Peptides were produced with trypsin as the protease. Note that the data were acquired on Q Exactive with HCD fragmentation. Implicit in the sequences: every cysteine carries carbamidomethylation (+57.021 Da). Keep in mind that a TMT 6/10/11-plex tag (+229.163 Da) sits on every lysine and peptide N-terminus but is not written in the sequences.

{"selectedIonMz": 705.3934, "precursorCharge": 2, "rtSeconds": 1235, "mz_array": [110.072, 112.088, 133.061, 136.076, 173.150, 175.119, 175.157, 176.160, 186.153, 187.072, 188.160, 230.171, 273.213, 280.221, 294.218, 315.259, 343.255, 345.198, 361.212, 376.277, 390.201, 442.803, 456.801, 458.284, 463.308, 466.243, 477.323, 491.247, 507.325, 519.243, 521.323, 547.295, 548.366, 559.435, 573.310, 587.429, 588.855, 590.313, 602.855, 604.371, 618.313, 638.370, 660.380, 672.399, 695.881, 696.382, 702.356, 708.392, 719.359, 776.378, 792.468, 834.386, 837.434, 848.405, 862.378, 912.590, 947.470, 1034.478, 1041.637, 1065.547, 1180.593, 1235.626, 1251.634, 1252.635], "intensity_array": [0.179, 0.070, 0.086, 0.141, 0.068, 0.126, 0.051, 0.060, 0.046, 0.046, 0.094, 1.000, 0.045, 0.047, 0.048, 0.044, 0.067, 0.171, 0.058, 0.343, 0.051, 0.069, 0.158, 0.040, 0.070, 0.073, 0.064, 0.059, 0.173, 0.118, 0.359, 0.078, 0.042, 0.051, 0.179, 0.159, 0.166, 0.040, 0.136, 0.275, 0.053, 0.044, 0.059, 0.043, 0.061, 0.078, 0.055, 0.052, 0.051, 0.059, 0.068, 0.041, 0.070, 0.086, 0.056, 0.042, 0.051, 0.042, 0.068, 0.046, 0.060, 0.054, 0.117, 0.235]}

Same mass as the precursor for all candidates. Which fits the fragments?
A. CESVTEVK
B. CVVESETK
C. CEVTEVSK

CEVTEVSK, candidate C. The counts of b and y ions that match are 3 for A, 3 for B and 9 for C.

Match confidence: 99%
Fragment annotation:
230.17,tag ion
376.28,y1
390.20,b1
463.31,y2
491.25,a2
519.24,b2
590.31,a3
618.31,b3
696.38,precursor-H2O^2
719.36,b4
792.47,y5
848.41,b5
947.47,b6
Probably mixed in: DLDECATK/2 at m/z 705.37, with b2 458.28, y2 477.32, b3 573.31, b4 702.36, y4 708.39, y5 837.43, b5 862.38, y7 1065.55